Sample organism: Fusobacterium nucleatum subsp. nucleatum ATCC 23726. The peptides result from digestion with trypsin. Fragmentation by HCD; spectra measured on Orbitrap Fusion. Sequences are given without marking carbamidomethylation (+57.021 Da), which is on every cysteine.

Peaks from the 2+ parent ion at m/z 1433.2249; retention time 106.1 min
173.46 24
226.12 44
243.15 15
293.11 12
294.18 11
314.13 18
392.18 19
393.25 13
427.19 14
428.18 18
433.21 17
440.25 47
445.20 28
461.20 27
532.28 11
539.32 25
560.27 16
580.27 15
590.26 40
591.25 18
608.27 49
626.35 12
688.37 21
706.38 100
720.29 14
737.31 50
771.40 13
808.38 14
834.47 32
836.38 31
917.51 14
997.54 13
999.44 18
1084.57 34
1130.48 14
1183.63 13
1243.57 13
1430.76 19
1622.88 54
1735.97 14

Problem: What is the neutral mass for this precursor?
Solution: 2864.435 Da, found by subtracting 1.00728 from the m/z and multiplying the difference by 2.

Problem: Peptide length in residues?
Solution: Peptide length = 24 residues.

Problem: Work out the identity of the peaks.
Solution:
mz,ion
393.25,y3
706.38,y6
834.47,y7
997.54,y8
1084.57,y9
1183.63,y10
1622.88,y14
1735.97,y15
445.20,b4
608.27,b5
737.31,b6
836.38,b7
999.44,b8
1130.48,b9
1243.57,b10
688.37,y6-H2O
427.19,b4-H2O
428.18,b4-NH3
590.26,b5-H2O
591.25,b5-NH3
720.29,b6-NH3
580.27,a5
808.38,a7
243.15,internal NK
293.11,internal YE
314.13,internal PTD
392.18,internal YEV
440.25,internal PTLQ
461.20,internal PTDF
539.32,internal PTLQV
560.27,internal PTDFV
626.35,internal PTLQVS

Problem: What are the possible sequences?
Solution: DSNKYEVYMLPTLQVSYKPTDFVK
Confidence: 0.98

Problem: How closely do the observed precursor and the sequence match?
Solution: The computed m/z is 1433.2226; the error is therefore +1.6 ppm.

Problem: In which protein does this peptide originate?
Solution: Major outer membrane protein (HMPREF0397_1003, D5RCR8), residues 308 to 331.

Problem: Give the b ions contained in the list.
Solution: b4, b5, b6, b7, b8, b9 and b10.